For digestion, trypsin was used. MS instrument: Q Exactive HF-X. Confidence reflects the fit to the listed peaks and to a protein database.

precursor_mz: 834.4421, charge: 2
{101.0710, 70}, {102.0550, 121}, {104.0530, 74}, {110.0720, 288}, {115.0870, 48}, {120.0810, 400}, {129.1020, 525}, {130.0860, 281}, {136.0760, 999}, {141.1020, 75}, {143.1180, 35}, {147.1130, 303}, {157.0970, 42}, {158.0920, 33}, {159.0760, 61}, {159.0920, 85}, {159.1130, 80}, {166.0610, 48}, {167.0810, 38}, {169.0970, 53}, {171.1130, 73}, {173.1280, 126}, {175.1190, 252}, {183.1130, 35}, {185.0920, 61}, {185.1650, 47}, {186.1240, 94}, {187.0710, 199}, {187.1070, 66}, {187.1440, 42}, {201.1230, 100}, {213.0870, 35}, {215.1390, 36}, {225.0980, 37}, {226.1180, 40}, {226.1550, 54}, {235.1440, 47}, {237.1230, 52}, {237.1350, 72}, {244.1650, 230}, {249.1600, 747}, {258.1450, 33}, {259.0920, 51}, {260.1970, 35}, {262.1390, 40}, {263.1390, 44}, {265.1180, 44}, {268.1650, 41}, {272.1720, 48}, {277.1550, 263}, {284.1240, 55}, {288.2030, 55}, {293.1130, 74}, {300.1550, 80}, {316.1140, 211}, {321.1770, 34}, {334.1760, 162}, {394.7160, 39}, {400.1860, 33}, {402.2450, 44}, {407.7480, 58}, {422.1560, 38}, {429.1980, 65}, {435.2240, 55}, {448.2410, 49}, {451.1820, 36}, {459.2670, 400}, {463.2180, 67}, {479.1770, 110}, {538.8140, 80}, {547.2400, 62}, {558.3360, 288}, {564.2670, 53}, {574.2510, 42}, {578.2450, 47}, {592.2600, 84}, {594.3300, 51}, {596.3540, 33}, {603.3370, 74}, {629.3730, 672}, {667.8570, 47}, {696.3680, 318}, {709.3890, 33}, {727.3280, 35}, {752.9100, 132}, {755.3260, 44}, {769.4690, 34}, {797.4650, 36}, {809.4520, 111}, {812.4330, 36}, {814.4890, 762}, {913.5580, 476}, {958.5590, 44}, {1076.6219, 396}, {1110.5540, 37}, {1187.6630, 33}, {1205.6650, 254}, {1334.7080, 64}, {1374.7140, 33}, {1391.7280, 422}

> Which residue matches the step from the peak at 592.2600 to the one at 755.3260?
Gap of 163.0660 observed, consistent with residue mass 163.0633 for tyrosine (Y).

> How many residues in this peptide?
14 residues.

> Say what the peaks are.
[(175.1190, "y1+"), (288.2030, "y2+"), (402.2450, "y3+"), (459.2670, "y4+"), (558.3360, "y5+"), (629.3730, "y6+"), (814.4890, "y7+"), (407.7480, "y7++"), (913.5580, "y8+"), (1076.6219, "y9+"), (538.8140, "y9++"), (1205.6650, "y10+"), (603.3370, "y10++"), (1334.7080, "y11+"), (667.8570, "y11++"), (1391.7280, "y12+"), (696.3680, "y12++"), (752.9100, "y13++"), (277.1550, "b2+"), (334.1760, "b3+"), (463.2180, "b4+"), (592.2600, "b5+"), (755.3260, "b6+"), (1110.5540, "b9+"), (158.0920, "y1-NH3+"), (797.4650, "y7-NH3+"), (1187.6630, "y10-H2O+"), (594.3300, "y10-H2O++"), (1374.7140, "y12-NH3+"), (574.2510, "b5-H2O+"), (249.1600, "a2+"), (435.2240, "a4+"), (564.2670, "a5+"), (727.3280, "a6+"), (129.1020, "int(VG-CO)"), (143.1180, "int(LG-CO)"), (157.0970, "int(VG)"), (159.0760, "int(GE-CO)"), (171.1130, "int(LG)"), (187.0710, "int(GE)"), (235.1440, "int(YV-CO)"), (259.0920, "int(EE)"), (263.1390, "int(YV)"), (265.1180, "int(EY-CO)"), (293.1130, "int(EY)"), (300.1550, "int(LGE)"), (316.1140, "int(GEE)"), (422.1560, "int(EEY)"), (429.1980, "int(LGEE)"), (479.1770, "int(GEEY)"), (102.0550, "imm. E"), (136.0760, "imm. Y")]

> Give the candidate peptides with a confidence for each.
YLGEEYVK[Carbamidomethyl]AVGNLR
Estimated probability: 0.90

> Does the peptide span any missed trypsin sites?
No.

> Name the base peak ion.
m/z: 136.0760 | Ion: imm. Y | Description: the immonium ion of tyrosine

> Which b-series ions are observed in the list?
b2, b3, b4, b5, b6 and b9.

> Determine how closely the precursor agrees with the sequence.
Theory gives m/z 834.4412; the error is then +1.1 ppm.